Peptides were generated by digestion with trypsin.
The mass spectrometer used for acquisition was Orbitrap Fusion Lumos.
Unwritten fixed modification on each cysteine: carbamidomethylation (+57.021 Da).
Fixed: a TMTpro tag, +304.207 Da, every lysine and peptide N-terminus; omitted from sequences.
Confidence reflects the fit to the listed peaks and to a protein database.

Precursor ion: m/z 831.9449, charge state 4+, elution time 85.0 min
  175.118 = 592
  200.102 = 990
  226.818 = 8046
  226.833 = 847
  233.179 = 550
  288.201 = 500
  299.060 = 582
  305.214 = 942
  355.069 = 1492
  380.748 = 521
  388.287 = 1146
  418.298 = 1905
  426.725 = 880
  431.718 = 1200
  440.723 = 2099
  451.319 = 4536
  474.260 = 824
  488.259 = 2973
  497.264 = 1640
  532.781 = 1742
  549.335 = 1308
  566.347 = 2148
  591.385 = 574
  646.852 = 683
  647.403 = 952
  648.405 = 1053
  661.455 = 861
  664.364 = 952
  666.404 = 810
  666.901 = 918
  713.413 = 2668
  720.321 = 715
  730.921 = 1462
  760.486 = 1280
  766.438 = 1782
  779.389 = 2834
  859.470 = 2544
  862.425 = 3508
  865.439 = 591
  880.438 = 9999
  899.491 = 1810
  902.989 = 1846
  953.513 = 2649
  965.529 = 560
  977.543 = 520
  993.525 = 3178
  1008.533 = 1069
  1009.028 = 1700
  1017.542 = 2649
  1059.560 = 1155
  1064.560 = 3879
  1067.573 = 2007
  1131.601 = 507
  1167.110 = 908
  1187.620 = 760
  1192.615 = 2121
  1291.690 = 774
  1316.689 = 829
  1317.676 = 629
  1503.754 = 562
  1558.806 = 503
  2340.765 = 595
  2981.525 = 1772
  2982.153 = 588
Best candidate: LMDDTIAQVQTSGEAEKWFDK, probability 0.99
Modified residues: only the fixed ones; Chemical formula: C129[13C]21H237N29[15N]6O46S; Monoisotopic mass: 3323.7529 Da; Explained intensity: 59%; Residues whose order the peaks leave open: G13-E14
Fragment ions:
  200.102 int. AQ
  305.214 tag ion
  418.298 b1
  451.319 y1
  549.335 b2
  566.347 y2
  664.364 b3
  666.404 y5^2
  666.901 y5^2 isotope
  713.413 y3
  730.921 y6^2
  766.438 y7^2
  779.389 b4
  859.470 y9^2
  862.425 b5-H2O
  880.438 b5
  899.491 y4
  902.989 y10^2
  953.513 y11^2
  965.529 a6
  993.525 b6
  1008.533 y12-H2O^2
  1009.028 y12-NH3^2
  1017.542 y12^2
  1064.560 b7
  1192.615 b8
  1291.690 b9
  1503.754 b11-NH3